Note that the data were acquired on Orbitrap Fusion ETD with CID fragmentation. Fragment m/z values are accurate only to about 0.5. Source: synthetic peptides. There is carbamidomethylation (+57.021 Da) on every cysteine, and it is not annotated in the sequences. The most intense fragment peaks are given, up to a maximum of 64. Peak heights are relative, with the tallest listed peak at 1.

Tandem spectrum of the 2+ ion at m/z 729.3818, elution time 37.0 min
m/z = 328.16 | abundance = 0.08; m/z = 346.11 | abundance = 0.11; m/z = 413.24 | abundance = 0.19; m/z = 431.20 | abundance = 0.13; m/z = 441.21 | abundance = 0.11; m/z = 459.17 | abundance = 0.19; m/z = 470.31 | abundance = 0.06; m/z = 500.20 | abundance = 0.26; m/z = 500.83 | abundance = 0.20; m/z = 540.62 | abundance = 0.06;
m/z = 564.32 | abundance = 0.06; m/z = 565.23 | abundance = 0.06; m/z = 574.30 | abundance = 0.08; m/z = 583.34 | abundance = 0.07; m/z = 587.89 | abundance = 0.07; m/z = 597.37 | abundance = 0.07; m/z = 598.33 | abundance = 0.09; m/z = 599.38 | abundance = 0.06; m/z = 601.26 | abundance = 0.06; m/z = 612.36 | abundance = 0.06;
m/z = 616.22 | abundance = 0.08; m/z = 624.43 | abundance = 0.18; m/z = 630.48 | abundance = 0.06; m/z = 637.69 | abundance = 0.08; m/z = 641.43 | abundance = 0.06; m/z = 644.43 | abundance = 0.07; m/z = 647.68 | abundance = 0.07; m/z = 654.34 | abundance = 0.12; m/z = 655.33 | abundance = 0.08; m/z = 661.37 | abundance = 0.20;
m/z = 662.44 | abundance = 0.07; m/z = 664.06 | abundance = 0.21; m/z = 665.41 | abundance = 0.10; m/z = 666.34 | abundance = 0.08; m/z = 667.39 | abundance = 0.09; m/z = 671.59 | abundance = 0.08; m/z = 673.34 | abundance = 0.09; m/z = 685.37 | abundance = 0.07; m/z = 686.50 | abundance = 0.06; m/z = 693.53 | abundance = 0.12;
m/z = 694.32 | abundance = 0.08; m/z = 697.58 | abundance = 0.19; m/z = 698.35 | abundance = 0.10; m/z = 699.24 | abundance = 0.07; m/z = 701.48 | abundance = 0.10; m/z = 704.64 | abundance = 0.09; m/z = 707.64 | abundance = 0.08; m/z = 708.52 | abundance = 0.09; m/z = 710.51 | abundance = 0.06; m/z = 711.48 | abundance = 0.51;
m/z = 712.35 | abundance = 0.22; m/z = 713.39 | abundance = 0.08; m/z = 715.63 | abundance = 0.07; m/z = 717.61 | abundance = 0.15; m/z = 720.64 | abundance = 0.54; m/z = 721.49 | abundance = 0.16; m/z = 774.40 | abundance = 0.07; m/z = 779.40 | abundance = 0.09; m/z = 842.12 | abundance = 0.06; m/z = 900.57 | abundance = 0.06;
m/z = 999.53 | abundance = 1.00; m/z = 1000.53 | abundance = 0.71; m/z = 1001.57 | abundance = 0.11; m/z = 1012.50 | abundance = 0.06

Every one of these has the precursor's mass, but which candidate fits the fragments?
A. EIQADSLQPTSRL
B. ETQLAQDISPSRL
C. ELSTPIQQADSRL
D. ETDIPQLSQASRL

Answer: D
How many b and y ions does each candidate match? 3 for A, 2 for B, 4 for C and 9 for D.

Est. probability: 99%
Fragment matches: b3-H2O (328.16); b3 (346.11); a4 (431.20); b4-H2O (441.21); b4 (459.17); y9++ (500.20); y5 (574.30); y6-NH3 (644.43); y6 (661.37); y6 isotope (662.44); prec-H2O++ (720.64); y7 (774.40); b7-H2O (779.40); y9 (999.53); y9 isotope (1000.53); b9 (1012.50)